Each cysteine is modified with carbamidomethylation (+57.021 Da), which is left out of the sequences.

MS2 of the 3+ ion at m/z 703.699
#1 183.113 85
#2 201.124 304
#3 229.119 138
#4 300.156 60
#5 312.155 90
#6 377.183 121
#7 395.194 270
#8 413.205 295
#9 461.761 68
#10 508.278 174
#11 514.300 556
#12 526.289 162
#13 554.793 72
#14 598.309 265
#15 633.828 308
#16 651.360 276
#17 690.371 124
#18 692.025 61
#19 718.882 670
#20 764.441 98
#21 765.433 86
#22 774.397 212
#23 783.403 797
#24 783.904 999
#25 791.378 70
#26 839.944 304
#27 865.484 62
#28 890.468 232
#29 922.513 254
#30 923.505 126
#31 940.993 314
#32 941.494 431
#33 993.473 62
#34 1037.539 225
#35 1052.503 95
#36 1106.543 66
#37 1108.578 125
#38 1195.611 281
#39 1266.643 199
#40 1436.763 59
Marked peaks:
  201.124 a2
  229.119 b2
  300.156 int(IEG)
  312.155 b3-H2O
  413.205 b4-H2O
  461.761 y8 2+
  514.300 y4
  526.289 b5-H2O
  554.793 y10 2+
  598.309 y11 2+
  633.828 y12 2+
  651.360 y5
  690.371 y13 2+
  718.882 y14 2+
  764.441 y6
  774.397 y15-H2O 2+
  783.403 y15 2+
  783.904 y15 2+ isotope
  839.944 y16 2+
  865.484 y7
  890.468 y17 2+
  922.513 y8
  940.993 y18 2+
  941.494 y18 2+ isotope
  1037.539 y9
  1108.578 y10
  1195.611 y11
  1266.643 y12
  1436.763 y14
Candidate sequences:
1. EVTTIEGLASADGTLHPLQ(deam)R (confidence 95%)
Modified residues: deamidation on Q19 | Chemical formula: C90H149N25O33 | Theoretical neutral mass: 2108.0750 Da | Backbone bonds with an ion: 15 of 19 | Species: Ferrimicrobium acidiphilum | Measured neutral mass: 2108.075 Da

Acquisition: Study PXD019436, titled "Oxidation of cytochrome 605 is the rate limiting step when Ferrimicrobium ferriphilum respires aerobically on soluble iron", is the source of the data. The biological material was derived from Ferrimicrobium acidiphilum DSM 19497. Digestion protease: trypsin. The spectra come from Orbitrap Fusion, and fragmentation was by HCD.